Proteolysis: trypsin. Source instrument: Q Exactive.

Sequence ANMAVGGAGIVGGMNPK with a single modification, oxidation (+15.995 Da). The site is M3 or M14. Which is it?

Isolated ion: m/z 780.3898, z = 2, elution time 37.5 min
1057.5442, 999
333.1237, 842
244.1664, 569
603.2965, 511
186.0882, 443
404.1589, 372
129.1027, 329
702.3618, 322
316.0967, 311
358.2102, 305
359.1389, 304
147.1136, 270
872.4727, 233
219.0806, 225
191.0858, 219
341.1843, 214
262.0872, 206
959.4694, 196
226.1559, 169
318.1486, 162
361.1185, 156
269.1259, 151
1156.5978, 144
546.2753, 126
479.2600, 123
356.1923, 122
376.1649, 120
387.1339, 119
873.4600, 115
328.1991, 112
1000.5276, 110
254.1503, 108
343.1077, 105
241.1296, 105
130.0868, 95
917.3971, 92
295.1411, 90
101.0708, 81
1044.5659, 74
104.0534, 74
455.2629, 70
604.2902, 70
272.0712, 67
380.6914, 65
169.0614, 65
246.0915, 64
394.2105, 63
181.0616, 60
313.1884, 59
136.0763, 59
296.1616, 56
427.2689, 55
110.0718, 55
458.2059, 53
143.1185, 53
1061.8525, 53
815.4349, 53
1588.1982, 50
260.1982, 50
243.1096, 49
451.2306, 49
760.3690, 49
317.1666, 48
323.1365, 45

b3 at 333.1237, y6 at 603.2965 and y12 at 1057.5442: consistent with M3, not with M14. Modification site M3, peptide ANM(ox)AVGGAGIVGGMNPK.

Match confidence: secure, 99%
Identified fragments: 147.1136: y1; 244.1664: y2; 358.2102: y3; 546.2753: y5; 603.2965: y6; 702.3618: y7; 815.4349: y8; 872.4727: y9; 1000.5276: y11; 1057.5442: y12; 1156.5978: y13; 186.0882: b2; 333.1237: b3; 404.1589: b4; 129.1027: y1-H2O; 130.0868: y1-NH3; 226.1559: y2-H2O; 341.1843: y3-NH3; 169.0614: b2-NH3; 269.1259: b3-CH4SO; 316.0967: b3-NH3; 387.1339: b4-NH3; 376.1649: a4; 191.0858: M(ox)A-CO internal; 219.0806: M(ox)A internal; 243.1096: GGAG internal; 246.0915: MN internal; 262.0872: NM(ox) internal; 318.1486: M(ox)AV internal; 104.0534: imm M